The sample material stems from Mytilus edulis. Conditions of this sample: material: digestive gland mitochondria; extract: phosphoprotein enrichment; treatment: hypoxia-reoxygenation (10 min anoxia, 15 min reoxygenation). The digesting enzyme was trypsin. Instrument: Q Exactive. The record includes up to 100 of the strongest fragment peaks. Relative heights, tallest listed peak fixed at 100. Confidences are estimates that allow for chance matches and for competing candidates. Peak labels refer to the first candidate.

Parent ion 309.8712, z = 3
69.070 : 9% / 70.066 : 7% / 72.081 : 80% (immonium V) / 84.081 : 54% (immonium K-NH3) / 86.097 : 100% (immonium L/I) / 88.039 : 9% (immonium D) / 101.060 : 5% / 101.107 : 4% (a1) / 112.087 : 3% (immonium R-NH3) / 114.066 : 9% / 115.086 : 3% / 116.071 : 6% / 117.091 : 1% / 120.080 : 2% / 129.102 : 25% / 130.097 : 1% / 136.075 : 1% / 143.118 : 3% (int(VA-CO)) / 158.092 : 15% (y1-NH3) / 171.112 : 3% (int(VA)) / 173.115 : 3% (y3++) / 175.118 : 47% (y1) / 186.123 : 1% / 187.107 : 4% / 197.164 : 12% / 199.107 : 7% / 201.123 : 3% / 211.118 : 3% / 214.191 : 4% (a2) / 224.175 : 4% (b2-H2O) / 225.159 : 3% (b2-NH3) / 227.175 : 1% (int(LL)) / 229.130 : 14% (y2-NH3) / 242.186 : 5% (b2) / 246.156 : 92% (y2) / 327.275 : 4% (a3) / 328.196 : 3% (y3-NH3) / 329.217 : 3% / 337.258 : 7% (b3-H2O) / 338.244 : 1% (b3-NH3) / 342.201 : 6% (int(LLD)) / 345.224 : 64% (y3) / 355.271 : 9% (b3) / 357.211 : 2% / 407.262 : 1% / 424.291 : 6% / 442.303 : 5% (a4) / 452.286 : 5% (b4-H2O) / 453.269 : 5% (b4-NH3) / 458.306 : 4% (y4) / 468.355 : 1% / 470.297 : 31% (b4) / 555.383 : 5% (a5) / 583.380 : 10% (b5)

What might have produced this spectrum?
KLLDIVAR [firm]

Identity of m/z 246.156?
m/z 246.156 is identified as y2, representing the last 2 residues (AR), charge 1+.

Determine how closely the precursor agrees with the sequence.
Using the theoretical m/z of 309.8710, one obtains an error of +0.5 ppm.

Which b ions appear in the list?
b2, b3, b4 and b5.